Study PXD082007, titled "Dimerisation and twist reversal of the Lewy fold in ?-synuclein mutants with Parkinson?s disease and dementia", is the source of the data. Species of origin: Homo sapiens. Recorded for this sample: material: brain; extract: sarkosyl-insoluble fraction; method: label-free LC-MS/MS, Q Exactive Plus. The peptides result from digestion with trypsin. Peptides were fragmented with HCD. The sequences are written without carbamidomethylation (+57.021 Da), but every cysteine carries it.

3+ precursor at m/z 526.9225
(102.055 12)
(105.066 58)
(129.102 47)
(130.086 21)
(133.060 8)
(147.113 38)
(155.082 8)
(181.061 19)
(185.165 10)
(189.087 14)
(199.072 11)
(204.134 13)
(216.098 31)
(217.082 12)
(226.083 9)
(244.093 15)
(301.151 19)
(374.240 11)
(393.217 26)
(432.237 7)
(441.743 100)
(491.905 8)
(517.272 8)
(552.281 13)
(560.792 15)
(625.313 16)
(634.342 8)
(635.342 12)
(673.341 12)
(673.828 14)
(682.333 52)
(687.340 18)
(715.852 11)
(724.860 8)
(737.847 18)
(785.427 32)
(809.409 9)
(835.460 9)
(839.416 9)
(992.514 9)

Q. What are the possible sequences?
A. SQNEQEAFRN[Deamidated]NLK - 90%; SQNEQEAFRNN[Deamidated]LK - 5%
Positional isomers that this scan does not fully resolve.

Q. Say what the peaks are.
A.
  147.113 y1
  374.240 y3
  432.237 y7^2
  992.514 y8
  560.792 y9^2
  625.313 y10^2
  682.333 y11^2
  216.098 b2
  129.102 y1-H2O
  130.086 y1-NH3
  552.281 y9-NH3^2
  737.847 y12-NH3^2
  199.072 b2-NH3
  102.055 imm E

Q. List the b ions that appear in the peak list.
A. b2.

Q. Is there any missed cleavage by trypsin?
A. Yes: after R9 (1 in all).